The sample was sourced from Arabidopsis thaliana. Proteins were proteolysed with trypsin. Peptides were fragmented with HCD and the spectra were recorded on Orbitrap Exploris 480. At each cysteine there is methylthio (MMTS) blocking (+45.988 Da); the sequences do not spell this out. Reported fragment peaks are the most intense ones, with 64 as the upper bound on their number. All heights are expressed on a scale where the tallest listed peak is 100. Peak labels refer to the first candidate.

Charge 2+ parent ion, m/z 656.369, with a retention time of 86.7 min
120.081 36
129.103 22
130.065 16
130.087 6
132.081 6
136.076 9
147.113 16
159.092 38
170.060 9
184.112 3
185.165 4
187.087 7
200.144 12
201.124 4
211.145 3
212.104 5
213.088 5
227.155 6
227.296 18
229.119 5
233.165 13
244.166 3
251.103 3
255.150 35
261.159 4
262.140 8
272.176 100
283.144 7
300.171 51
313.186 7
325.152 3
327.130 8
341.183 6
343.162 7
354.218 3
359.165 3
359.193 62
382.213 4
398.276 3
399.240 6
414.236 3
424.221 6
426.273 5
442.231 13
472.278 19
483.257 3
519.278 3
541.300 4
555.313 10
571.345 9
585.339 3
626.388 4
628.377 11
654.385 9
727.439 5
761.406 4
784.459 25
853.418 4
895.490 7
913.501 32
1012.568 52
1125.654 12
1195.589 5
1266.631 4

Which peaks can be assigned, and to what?
129.103,y(1)-18
130.087,y(1)-17
147.113,y(1)
159.092,imm W
201.124,int. VE-28
211.145,int. LP
213.088,int. PD
229.119,int. VE
262.140,y(2)
272.176,a(2)
300.171,b(2)
313.186,int. GGVV
341.183,y(3)-18
343.162,int. VEGG
359.193,y(3)
399.240,b(3)
472.278,y(4)
571.345,y(5)
727.439,y(7)
784.459,y(8)
895.490,y(9)-18
913.501,y(9)
1012.568,y(10)
1125.654,y(11)

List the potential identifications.
WLVEGGVVLPDK 99%

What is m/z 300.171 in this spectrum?
mz=300.171; ion=b(2); description=the first 2 residues (WL), charge 1+